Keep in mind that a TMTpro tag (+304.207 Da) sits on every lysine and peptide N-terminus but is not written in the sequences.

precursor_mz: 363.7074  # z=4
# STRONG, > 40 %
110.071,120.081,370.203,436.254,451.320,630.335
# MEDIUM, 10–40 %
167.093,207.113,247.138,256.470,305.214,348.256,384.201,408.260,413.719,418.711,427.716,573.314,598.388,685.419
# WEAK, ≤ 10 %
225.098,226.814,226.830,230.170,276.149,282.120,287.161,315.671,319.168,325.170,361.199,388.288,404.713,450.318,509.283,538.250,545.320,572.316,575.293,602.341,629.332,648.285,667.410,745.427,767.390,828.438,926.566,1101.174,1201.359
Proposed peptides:
* MHGHSFK: very strong, 99%
Theoretical neutral mass: 1450.8000 Da | Explained intensity: 67% | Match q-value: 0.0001 | Source protein: 6-carboxy-5,6,7,8-tetrahydropterin synthase (ygcM, Q6MLY9) | Precursor neutral mass: 1450.800 Da | Residues the ladder does not order: none
Assignments:
y1+	451.320
imm. F	120.081
imm. H	110.071
b3+	630.335
b1+	436.254
whole tag	305.214
b2+	573.314
b4++	384.201
b5-H2O++	418.711
a1+	408.260
b5++	427.716
y2+	598.388
y3+	685.419
b4+++	256.470
b2++	287.161
a2+	545.320
b3++	315.671
int(GHS)	282.120
int(HS)	225.098
a3+	602.341
y3-H2O+	667.410
b4+	767.390

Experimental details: The sample analysed here came from Bdellovibrio bacteriovorus HD100. Conditions of this sample: strain: HD100 and K-12 MG1655; material: cell pellet; genotype: wild type; medium: Ca/HEPES buffer. Digested with trypsin. MS used: Orbitrap Fusion Lumos.